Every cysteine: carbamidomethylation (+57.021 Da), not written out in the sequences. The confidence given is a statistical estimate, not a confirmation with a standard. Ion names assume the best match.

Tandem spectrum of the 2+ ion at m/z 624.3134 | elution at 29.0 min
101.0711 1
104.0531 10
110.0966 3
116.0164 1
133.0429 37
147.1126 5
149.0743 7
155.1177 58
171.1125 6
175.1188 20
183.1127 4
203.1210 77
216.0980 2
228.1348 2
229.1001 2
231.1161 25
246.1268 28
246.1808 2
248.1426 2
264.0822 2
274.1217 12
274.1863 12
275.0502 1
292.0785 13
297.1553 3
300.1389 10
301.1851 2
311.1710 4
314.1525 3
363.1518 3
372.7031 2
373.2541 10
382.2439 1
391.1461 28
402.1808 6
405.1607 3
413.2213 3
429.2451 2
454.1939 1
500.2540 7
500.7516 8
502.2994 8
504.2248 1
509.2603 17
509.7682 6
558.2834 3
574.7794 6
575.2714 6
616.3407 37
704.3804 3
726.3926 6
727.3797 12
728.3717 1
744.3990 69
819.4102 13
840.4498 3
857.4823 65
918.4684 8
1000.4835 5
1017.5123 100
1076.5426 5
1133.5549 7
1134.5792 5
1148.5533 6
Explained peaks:
- y(1), 175.1188
- y(2), 274.1863
- y(3), 373.2541
- y(4), 502.2994
- y(5), 616.3407
- y(6), 744.3990
- y(6) 2+, 372.7031
- y(7), 857.4823
- y(7) 2+, 429.2451
- y(8), 1017.5123
- y(8) 2+, 509.2603
- y(9), 1148.5533
- y(9) 2+, 574.7794
- b(2), 231.1161
- b(3), 391.1461
- b(4), 504.2248
- y(6)-H2O, 726.3926
- y(7)-NH3, 840.4498
- y(8)-NH3, 1000.4835
- y(8)-H2O 2+, 500.2540
- y(8)-NH3 2+, 500.7516
- a(2), 203.1210
- a(3), 363.1518
- int CL-CO, 246.1268
- int MC-CO, 264.0822
- int CL, 274.1217
- int MC, 292.0785
- int CLQ, 402.1808
- int MCL, 405.1607
- imm Q, 101.0711
- imm M, 104.0531
- imm C(cam), 133.0429
ID: VMCLQNEVVR (prob. 99%)
Chemical formula: C51H90N16O16S2 | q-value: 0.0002 | Source protein: High molecularmass nuclear antigen, putative (BN1205_025250, B9Q5E6) | Location: 645-654 | Species: Toxoplasma gondii | Neutral mass: 1246.612 Da | Stretches of unproven order: none

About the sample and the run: The specimen is from Toxoplasma gondii RH. The study sought to identify conoid-associated proteins in Toxoplasma gondii tachyzoites by proximity biotinylation (BioID). Three apical bait proteins (SAS6L, RNG2, MORN3) were fused to the biotin ligase BirA*, and streptavidin-enriched proteins were compared with those from the untagged parental line by label-free spectral counting. Sample details: strain: RH Δku80 TATi; material: tachyzoites; treatment: biotin; dose: 150 µM; time: 24 h; medium: ED1 medium in human foreskin fibroblasts; extract: streptavidin pulldown. Digestion: trypsin. The measurements were made on Q Exactive.